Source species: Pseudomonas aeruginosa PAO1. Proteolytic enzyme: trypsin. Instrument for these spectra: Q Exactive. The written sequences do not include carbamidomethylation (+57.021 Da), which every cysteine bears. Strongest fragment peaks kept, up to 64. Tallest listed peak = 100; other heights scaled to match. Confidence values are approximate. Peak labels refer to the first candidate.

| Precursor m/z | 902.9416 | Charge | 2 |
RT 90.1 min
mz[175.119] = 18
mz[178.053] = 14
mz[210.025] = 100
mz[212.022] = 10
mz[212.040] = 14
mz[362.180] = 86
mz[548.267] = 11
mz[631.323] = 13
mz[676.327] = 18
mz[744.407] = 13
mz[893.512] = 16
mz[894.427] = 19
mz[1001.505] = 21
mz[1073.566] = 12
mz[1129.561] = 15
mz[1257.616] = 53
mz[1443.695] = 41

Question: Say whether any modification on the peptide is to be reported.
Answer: Yes, record cyclisation to pyroglutamate on the N-terminus.

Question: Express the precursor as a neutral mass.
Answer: 1803.869 Da, calculated as (m/z − 1.00728) × 2.

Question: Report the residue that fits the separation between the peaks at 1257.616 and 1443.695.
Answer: The match is tryptophan (W): gap 186.079, residue mass 186.079.

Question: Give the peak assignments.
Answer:
b3+ 362.180
y10+ 1257.616
y11+ 1443.695
y8+ 1001.505
prec-NH3++ 894.427
b5+ 676.327
y1+ 175.119
y9+ 1129.561
y5+ 631.323
y6+ 744.407
b4+ 548.267

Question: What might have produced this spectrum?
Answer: [-17.0265]-QLHWQQQELEQAQR [99%]

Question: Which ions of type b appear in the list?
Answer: b3, b4 and b5.

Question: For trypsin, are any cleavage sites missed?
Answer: There are none.

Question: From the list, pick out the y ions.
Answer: y1, y5, y6, y8, y9, y10 and y11.

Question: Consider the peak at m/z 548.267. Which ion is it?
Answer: m/z 548.267 is due to b4+, that is, the first 4 residues (QLHW), charge 1+.